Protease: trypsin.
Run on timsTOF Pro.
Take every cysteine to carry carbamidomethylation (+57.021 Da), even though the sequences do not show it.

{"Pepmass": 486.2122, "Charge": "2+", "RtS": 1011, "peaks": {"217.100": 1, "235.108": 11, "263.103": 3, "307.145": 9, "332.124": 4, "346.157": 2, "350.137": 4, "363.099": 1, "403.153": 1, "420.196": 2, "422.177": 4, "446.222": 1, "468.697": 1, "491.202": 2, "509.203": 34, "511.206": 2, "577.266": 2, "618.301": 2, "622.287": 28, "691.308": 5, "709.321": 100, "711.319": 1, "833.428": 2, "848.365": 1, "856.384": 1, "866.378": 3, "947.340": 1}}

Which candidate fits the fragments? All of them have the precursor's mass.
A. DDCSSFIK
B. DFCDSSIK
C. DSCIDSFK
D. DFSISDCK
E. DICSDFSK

Best fit: D

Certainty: 99%
Assigned peaks:
235.11: a2
263.10: b2
307.15: y2
332.12: b3-H2O
346.16: y6-H2O^2
350.14: b3
363.10: internal-SDC
422.18: y3
509.20: y4
622.29: y5
691.31: y6-H2O
709.32: y6
856.38: y7